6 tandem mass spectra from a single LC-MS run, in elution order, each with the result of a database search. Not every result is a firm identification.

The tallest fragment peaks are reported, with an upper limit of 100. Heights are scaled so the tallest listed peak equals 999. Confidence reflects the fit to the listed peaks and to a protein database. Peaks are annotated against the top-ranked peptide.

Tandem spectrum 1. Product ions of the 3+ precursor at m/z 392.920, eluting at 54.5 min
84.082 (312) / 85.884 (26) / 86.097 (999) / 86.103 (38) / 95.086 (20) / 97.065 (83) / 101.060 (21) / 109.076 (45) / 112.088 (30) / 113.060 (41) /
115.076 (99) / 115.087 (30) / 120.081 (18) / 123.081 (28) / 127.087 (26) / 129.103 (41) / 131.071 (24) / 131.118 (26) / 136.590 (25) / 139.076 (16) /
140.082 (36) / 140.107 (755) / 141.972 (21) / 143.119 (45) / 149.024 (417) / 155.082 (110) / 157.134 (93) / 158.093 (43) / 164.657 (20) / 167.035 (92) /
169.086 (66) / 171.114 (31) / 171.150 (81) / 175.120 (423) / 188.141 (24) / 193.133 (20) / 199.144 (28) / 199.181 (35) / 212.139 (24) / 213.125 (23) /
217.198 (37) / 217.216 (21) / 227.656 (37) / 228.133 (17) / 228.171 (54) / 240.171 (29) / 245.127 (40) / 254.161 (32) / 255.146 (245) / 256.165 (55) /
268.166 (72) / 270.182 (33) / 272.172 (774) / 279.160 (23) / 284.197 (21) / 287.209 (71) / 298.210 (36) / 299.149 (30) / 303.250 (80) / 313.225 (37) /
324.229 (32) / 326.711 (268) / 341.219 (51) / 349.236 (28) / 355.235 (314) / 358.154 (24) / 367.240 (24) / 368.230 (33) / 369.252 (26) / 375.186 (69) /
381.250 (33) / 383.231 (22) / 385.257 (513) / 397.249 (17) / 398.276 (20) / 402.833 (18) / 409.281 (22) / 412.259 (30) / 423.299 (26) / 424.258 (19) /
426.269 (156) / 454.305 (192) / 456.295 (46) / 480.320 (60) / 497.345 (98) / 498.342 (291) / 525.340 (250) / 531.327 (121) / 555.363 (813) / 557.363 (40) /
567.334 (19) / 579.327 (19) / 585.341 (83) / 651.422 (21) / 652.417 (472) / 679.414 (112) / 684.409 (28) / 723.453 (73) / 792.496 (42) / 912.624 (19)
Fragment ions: 175.120 (y(1) +R), 272.172 (y(2) +P), 136.590 (y(2)(2+)), 385.257 (y(3) +I), 193.133 (y(3)(2+)), 498.342 (y(4) +I), 555.363 (y(5) +G), 652.417 (y(6) +P), 326.711 (y(6)(2+)), 723.453 (y(7) +A), 270.182 (b(3) +VGL), 454.305 (b(4) +K(prop)), 227.656 (b(4)(2+)), 525.340 (b(5) +A), 679.414 (b(7) +PG), 792.496 (b(8) +I), 158.093 (y(1)-NH3), 254.161 (y(2)-H2O), 255.146 (y(2)-NH3), 368.230 (y(3)-NH3), 129.103 (a(2)), 497.345 (a(5)), 651.422 (a(7)), 127.087 (int PG-CO), 143.119 (int GL-CO), 155.082 (int PG), 171.114 (int GL), 228.171 (int K(prop)A-CO), 256.165 (int K(prop)A), 268.166 (int PGI), 284.197 (int GII), 324.229 (int IIP), 355.235 (int GLK(prop)), 369.252 (int LK(prop)A), 381.250 (int PGII), 426.269 (int GLK(prop)A), 86.097 (immonium L/I), 112.088 (immonium R-NH3)
Match: VGLK(prop)APGIIPR
P(correct): 90%

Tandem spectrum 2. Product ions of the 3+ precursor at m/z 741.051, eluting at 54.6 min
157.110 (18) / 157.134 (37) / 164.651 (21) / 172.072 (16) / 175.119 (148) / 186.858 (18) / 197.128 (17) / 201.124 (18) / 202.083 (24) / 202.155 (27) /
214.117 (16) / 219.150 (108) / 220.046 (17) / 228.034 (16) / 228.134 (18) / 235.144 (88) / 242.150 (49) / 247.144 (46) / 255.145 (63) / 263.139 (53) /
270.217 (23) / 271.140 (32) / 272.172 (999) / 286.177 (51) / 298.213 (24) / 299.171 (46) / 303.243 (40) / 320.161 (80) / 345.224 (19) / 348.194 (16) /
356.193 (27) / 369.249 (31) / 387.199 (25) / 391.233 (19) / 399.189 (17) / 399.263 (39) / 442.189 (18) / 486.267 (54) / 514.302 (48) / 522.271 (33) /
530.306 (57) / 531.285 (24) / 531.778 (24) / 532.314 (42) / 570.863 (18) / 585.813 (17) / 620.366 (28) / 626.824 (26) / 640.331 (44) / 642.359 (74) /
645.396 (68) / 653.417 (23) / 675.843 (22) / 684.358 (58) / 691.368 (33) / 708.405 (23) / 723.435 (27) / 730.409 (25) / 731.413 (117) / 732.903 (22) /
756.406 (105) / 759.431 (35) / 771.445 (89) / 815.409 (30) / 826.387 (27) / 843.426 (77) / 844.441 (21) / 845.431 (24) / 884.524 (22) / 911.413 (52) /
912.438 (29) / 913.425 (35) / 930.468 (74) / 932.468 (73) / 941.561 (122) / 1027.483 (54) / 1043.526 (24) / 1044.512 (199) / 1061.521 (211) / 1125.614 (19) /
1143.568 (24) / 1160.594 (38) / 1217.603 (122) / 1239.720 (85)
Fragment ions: 175.119 (y(1) +R), 272.172 (y(2) +P), 387.199 (y(3) +D), 486.267 (y(4) +V), 642.359 (y(6) +GV), 756.406 (y(7) +N), 843.426 (y(8) +S), 930.468 (y(9) +S), 1044.512 (y(10) +N), 1143.568 (y(11) +V), 247.144 (b(2) +FV), 348.194 (b(3) +T), 532.314 (b(4) +K(prop)), 645.396 (b(5) +I), 759.431 (b(6) +N), 157.110 (y(1)-H2O), 255.145 (y(2)-NH3), 912.438 (y(9)-H2O), 913.425 (y(9)-NH3), 1027.483 (y(10)-NH3), 514.302 (b(4)-H2O), 219.150 (a(2)), 172.072 (int NG), 201.124 (int VT), 202.083 (int NS), 214.117 (int VN), 228.134 (int IN), 270.217 (int K(prop)I-CO), 271.140 (int NGV), 286.177 (int TK(prop)), 298.213 (int K(prop)I), 399.263 (int TK(prop)I)
Match: FVTK(prop)INM(ox)NGVNSSNGVVDPR picked at isotope +1
P(correct): 70%
Not ruled out: FVTK(prop)INM(ox)N(deam)GVNSSNGVVDPR, probability 20%
Deamidation and a 13C precursor both add about 1 Da.

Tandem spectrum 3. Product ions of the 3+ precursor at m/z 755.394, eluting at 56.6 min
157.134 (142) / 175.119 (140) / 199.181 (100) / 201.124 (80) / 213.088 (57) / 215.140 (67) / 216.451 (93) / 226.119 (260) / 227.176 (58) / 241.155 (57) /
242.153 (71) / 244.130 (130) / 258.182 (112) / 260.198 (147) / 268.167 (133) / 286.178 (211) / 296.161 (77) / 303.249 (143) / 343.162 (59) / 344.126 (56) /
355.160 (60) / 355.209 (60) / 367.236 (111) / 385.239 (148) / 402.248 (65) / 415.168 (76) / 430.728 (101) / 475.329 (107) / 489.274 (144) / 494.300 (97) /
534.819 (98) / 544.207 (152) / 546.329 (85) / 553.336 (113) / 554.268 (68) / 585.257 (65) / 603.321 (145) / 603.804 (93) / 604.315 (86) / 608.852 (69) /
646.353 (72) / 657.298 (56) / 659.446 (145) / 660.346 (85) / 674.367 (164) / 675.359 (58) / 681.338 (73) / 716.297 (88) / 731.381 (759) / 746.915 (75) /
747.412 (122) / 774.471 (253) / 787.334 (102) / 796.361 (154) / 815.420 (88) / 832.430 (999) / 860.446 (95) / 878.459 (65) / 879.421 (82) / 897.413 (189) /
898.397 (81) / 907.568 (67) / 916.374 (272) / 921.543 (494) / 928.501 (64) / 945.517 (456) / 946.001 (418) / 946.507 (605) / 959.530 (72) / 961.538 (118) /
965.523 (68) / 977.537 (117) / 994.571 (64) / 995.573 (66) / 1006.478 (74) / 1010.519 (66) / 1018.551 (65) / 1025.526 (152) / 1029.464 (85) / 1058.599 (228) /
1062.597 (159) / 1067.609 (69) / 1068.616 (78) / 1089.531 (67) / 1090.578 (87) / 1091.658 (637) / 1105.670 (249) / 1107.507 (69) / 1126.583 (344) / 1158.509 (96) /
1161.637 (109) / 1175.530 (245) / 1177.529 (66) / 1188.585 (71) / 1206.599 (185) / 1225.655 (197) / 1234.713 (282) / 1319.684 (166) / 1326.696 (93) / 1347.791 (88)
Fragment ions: 175.119 (y(1) +R), 402.248 (y(4) +GLG), 489.274 (y(5) +S), 603.321 (y(6) +N), 674.367 (y(7) +A), 731.381 (y(8) +G), 832.430 (y(9) +T), 945.517 (y(10) +I), 1058.599 (y(11) +L), 1006.478 (b(10)), 554.268 (b(11)(2+) +T), 1206.599 (b(12) +V), 603.804 (b(12)(2+)), 1319.684 (b(13) +L), 660.346 (b(13)(2+)), 1089.531 (b(11)-H2O), 1188.585 (b(12)-H2O), 268.167 (int PGL)
Match: GGDPGLMHGK(prop)TVLITGANSGLGR
P(correct): 90%

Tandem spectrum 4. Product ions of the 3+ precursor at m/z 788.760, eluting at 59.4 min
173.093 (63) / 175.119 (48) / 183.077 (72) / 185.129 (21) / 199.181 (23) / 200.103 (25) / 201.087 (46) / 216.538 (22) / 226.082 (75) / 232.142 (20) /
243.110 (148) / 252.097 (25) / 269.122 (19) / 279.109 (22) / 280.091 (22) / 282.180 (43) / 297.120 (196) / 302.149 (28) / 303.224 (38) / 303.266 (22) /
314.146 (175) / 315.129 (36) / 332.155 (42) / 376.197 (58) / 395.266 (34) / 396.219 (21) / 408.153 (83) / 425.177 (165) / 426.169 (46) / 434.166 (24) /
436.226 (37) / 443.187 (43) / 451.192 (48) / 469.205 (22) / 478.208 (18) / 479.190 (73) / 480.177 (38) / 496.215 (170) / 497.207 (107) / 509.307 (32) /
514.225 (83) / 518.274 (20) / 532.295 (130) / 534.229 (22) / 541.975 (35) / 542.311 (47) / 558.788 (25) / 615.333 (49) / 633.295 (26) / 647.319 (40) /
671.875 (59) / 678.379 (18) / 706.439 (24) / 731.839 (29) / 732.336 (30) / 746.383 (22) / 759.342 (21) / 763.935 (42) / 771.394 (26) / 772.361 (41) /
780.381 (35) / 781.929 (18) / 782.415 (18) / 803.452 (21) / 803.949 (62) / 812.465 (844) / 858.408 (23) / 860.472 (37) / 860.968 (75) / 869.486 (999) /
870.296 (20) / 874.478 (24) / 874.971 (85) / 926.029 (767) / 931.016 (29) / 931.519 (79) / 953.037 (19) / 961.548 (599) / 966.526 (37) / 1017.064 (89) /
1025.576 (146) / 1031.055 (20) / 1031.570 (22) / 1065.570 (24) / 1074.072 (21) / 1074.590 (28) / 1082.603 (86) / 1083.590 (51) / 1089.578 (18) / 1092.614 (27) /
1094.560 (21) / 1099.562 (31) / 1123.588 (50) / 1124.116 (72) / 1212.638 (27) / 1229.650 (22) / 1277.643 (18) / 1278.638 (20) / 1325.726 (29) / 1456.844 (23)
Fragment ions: 175.119 (y(1) +R), 232.142 (y(2) +G), 376.197 (y(4) +GS), 532.295 (y(5) +R), 647.319 (y(6) +D), 558.788 (y(10)(2+)), 1229.650 (y(11) +L), 615.333 (y(11)(2+)), 671.875 (y(12)(2+) +L), 763.935 (y(13)(2+) +K(prop)), 812.465 (y(14)(2+) +P), 869.486 (y(15)(2+) +N), 926.029 (y(16)(2+) +I), 961.548 (y(17)(2+) +A), 1025.576 (y(18)(2+) +Q), 1082.603 (y(19)(2+) +N), 201.087 (b(2) +EA), 315.129 (b(3) +N), 443.187 (b(4) +Q), 514.225 (b(5) +A), 302.149 (y(3)-NH3), 759.342 (y(7)-NH3), 858.408 (y(8)-NH3), 1099.562 (y(10)-NH3), 1212.638 (y(11)-NH3), 1325.726 (y(12)-NH3), 803.452 (y(14)-H2O(2+)), 803.949 (y(14)-NH3(2+)), 860.472 (y(15)-H2O(2+)), 860.968 (y(15)-NH3(2+)), 953.037 (y(17)-NH3(2+)), 1017.064 (y(18)-NH3(2+)), 1074.072 (y(19)-NH3(2+)), 183.077 (b(2)-H2O), 297.120 (b(3)-H2O), 425.177 (b(4)-H2O), 426.169 (b(4)-NH3), 496.215 (b(5)-H2O), 497.207 (b(5)-NH3), 173.093 (a(2)), 185.129 (int AI), 200.103 (int QA), 243.110 (int NQ), 282.180 (int PK(prop)), 314.146 (int ANQ), 395.266 (int PK(prop)L), 509.307 (int INPK(prop))
Match: EANQAINPK(prop)LLQLVEDRGSGR
P(correct): 90%

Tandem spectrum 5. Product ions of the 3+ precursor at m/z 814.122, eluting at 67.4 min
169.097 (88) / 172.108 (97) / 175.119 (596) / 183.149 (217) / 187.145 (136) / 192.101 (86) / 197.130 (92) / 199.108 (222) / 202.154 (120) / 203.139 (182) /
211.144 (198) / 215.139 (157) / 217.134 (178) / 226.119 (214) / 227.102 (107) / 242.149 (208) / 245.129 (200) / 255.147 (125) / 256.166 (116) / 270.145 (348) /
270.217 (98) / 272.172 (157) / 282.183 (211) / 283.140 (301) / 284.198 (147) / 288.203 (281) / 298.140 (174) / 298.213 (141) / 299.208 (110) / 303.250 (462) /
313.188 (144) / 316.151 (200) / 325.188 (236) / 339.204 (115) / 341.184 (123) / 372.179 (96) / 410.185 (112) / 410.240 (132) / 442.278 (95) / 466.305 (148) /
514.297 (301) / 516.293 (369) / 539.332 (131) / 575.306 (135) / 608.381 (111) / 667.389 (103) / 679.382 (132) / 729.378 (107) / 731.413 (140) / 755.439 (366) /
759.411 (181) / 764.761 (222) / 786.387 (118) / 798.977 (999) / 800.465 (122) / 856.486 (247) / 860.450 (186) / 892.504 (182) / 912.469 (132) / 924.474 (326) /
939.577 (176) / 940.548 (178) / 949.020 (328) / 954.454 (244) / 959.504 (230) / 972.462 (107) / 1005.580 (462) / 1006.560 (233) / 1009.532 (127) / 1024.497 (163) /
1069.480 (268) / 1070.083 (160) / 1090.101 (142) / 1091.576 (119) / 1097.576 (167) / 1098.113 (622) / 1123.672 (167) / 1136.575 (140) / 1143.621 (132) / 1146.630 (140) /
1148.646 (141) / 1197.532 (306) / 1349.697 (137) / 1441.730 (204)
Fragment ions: 175.119 (y(1) +R), 272.172 (y(2) +P), 516.293 (y(4) +PF), 860.450 (y(7) +NMV), 959.504 (y(8) +V), 1143.621 (y(10) +LA), 798.977 (y(13)(2+) +LRK(prop)), 856.486 (y(14)(2+) +D), 949.020 (y(16)(2+) +NA), 1005.580 (y(17)(2+) +L), 1098.113 (y(19)(2+) +GQ), 1146.630 (y(20)(2+) +P), 764.761 (y(20)(3+)), 245.129 (b(2) +FP), 255.147 (y(2)-NH3), 729.378 (y(6)-NH3), 217.134 (a(2)), 283.140 (int PGQ), 284.198 (int LAV)
Match: FPGQLNADLRK(prop)LAVNMVPFPR picked at isotope +1
P(correct): 90%

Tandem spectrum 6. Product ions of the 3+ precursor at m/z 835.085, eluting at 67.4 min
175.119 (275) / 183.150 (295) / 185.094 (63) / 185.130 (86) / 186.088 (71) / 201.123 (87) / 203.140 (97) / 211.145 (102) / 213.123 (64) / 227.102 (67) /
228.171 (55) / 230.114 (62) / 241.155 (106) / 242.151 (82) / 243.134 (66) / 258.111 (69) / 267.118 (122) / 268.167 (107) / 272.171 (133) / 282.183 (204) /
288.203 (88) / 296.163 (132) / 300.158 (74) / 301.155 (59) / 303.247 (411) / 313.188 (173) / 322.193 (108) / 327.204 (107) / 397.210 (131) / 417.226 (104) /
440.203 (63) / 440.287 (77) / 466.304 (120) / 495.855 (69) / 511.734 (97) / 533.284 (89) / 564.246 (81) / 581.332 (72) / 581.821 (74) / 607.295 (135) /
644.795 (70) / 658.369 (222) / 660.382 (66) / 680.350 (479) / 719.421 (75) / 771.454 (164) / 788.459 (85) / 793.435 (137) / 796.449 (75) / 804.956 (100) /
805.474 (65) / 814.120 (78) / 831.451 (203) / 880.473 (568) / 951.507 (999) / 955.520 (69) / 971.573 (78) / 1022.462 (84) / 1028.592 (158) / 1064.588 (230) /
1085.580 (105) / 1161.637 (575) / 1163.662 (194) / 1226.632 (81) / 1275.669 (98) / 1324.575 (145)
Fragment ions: 175.119 (y(1) +R), 533.284 (y(4) +AWT), 680.350 (y(5) +F), 793.435 (y(6) +I), 880.473 (y(7) +S), 951.507 (y(8) +A), 1064.588 (y(9) +I), 1161.637 (y(10) +P), 581.332 (y(10)(2+)), 1275.669 (y(11) +N), 282.183 (int PIA)
Match: M(ox)YQK(prop)GQETSTNPIASIFAWTR picked at isotope +2
P(correct): 40%

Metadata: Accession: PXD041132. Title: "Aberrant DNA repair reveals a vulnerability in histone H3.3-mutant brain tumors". The material is from Homo sapiens. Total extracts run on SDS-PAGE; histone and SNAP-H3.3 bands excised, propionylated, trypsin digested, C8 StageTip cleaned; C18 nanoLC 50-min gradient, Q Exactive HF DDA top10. The sample: strain: U2OS; material: cells (histone gel bands from total extract). Digestion of the proteins employed trypsin. Instrument = Q Exactive HF; fragmentation = HCD.